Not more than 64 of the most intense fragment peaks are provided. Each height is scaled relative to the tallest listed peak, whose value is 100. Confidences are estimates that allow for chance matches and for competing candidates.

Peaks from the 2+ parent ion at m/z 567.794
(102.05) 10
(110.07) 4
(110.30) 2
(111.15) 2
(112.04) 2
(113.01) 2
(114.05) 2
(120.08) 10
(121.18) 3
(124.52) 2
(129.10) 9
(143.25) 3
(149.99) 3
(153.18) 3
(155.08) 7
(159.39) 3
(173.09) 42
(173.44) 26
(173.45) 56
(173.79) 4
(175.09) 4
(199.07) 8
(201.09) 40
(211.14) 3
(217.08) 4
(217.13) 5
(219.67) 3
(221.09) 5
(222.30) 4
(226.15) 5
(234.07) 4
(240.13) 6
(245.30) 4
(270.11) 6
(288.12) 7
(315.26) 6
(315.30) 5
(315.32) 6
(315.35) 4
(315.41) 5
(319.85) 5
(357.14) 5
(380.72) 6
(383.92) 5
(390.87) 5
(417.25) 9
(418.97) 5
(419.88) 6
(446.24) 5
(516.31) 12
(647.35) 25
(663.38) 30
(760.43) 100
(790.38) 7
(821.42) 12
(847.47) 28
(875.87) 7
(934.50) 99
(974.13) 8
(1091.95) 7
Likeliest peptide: AESSPFVERL
Estimated confidence: 0.99
Elemental formula: C50H79N13O17; Theoretical neutral mass: 1133.5717 Da; Bonds covered: 6 of 9; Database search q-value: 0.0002; Protein: Endoplasmin (HSP90B1, P14625); Location: 549-558; Measured neutral mass: 1133.573 Da; Residues the ladder does not order: A1-E2, E8-L10
What each peak is:
760.43 y6
934.50 y8
173.09 a2
201.09 b2
663.38 y5
847.47 y7
516.31 y4
102.05 Imm-E
120.08 Imm-F
417.25 y3
199.07 internal ES-H2O
288.12 b3
270.11 b3-H2O
380.72 y6^2+
357.14 b4-H2O
217.08 internal ES

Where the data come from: The analysed material came from Homo sapiens. Proteolytic digestion was not part of the sample preparation. The data come from Orbitrap Fusion.